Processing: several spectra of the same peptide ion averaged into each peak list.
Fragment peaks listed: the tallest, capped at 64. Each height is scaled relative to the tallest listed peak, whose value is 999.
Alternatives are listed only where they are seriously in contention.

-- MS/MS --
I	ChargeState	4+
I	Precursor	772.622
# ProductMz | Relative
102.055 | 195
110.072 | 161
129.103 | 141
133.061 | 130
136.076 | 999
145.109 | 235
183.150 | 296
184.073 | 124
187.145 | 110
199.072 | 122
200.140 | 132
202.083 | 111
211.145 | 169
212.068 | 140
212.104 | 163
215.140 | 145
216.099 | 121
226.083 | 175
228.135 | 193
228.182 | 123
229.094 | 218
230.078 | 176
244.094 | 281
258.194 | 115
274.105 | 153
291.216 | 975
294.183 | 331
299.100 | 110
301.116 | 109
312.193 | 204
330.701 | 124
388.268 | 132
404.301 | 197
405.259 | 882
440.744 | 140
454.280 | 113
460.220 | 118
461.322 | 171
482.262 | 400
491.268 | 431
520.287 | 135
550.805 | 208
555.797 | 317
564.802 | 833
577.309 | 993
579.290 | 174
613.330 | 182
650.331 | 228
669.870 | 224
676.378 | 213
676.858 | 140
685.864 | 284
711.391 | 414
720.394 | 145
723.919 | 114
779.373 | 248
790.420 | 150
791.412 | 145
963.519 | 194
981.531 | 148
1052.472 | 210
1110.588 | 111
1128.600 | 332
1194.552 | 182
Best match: (itraq4)-K(itraq4)NEYGTFPITINEGYS(ph)DNVGDNK(itraq4)
Estimated probability: 0.85
Close rivals: (itraq4)-K(itraq4)NEYGTFPITINEGY(ph)SDNVGDNK(itraq4), 0.10
Modifications: an iTRAQ 4-plex tag on the N-terminus, an iTRAQ 4-plex tag on K1, phosphorylation on S16 and an iTRAQ 4-plex tag on K23
Fragment matches for the first candidate: 291.216: y1 | 405.259: y2 | 520.287: y3 | 577.309: y4 | 676.378: y5 | 790.420: y6 | 330.701: b3^2 | 440.744: b5^2 | 981.531: b6 | 491.268: b6^2 | 1128.600: b7 | 564.802: b7^2 | 613.330: b8^2 | 669.870: b9^2 | 720.394: b10^2 | 1194.552: y10-H3PO4 | 963.519: b6-H2O | 482.262: b6-H2O^2 | 1110.588: b7-H2O | 555.797: b7-H2O^2 | 711.391: b10-H2O^2 | 183.150: int(PI-CO) | 187.145: int(IT-CO) | 200.140: int(IN-CO) | 202.083: int(DN-CO) | 211.145: int(PI) | 215.140: int(IT) | 216.099: int(NE-CO) | 226.083: int(NE-H2O) | 228.135: int(IN) | 230.078: int(DN) | 244.094: int(NE) | 294.183: int(PIT-H2O) | 301.116: int(NEG) | 312.193: int(PIT) | 102.055: Imm-E | 136.076: Imm-Y | 145.109: whole tag | 791.412: y6 isotope

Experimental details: organism=Plasmodium falciparum. Precursor fragmentation: HCD.